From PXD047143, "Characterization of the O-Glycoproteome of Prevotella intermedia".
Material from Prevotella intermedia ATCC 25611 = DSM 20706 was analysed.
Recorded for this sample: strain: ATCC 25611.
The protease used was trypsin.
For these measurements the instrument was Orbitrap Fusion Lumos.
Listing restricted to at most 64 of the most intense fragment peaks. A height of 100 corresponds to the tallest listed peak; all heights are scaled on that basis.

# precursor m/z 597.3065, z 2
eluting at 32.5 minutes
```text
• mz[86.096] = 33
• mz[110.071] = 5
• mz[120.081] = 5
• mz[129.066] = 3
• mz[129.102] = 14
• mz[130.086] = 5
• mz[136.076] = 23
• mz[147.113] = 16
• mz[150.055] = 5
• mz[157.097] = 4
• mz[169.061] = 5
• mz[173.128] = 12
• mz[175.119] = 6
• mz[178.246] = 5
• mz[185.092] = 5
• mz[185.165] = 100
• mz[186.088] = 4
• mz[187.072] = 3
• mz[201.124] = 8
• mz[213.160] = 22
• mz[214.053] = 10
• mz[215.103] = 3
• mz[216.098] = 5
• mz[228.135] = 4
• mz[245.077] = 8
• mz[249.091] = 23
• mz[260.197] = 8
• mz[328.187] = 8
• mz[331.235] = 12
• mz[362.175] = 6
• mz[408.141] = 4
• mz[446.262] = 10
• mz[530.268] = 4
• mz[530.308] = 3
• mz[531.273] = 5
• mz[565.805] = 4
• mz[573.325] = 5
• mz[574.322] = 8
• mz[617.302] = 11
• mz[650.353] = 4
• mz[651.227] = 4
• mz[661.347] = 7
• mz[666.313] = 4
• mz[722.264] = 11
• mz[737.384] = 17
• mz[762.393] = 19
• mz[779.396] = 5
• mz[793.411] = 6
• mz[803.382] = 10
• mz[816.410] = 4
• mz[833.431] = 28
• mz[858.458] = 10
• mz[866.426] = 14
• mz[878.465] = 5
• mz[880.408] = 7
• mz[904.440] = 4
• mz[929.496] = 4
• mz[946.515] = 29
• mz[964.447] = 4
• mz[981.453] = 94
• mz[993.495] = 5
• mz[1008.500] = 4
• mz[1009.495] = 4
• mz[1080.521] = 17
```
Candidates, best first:
1) LVDEYQDAIK: 99%
Modified residues: none
Chemical formula: C53H84N12O19
Calculated mass: 1192.5976 Da
Precursor error: +0.7 ppm
Share of listed intensity explained: 57%
Cleavages seen: 9 of 9
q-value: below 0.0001
Order not fixed by the main ion series: none
Interpreted peaks: 86.096 = immonium L/I; 129.102 = y1-H2O; 130.086 = y1-NH3; 136.076 = immonium Y; 147.113 = y1; 185.165 = a2; 187.072 = DA internal; 213.160 = b2; 215.103 = VD internal; 245.077 = DE internal; 260.197 = y2; 328.187 = b3; 331.235 = y3; 408.141 = DEY internal; 446.262 = y4; 574.322 = y5; 737.384 = y6; 866.426 = y7; 981.453 = y8; 1080.521 = y9
Another precursor seems to contribute: GGLYWSPSGNR [z=2] - 175.119 = y1; 228.135 = b3; 530.268 = y5; 617.302 = y6; 803.382 = y7